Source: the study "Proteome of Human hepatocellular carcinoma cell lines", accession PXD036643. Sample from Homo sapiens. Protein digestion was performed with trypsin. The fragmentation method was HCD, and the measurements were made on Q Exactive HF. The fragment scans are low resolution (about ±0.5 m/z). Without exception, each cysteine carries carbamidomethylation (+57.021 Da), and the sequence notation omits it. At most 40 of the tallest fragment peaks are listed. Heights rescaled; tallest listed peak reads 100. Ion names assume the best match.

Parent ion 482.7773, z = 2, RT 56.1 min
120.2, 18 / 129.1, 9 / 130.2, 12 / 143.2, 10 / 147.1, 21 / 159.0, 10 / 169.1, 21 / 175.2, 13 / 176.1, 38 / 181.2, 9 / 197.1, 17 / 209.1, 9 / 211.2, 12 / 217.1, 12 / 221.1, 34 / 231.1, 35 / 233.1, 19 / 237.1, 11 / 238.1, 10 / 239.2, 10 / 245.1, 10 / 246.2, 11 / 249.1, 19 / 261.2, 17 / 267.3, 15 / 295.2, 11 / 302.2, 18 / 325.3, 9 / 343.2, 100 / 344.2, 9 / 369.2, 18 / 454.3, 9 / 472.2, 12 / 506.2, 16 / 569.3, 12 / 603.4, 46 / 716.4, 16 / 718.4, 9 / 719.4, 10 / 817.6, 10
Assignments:
y1 +K: 147.1
y2 +V: 246.2
y3 +P: 343.2
y4 +Y: 506.2
y5 +P: 603.4
y5^2: 302.2
y6 +L: 716.4
y7 +T: 817.6
b2 +FT: 249.1
b6: 719.4
y1-H2O: 129.1
y3-H2O: 325.3
b2-H2O: 231.1
a2: 221.1
Possible sequences:
#1 FTLPYPVK (confidence 99%)
Mods: none
Theoretical neutral mass: 963.5430 Da
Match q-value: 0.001
Protein: Very-long-chain (3R)-3-hydroxyacyl-CoA dehydratase 3 (HACD3, Q9P035)
Location: 312-319
Measured neutral mass: 963.540 Da
Specificity: one end was not made by the enzyme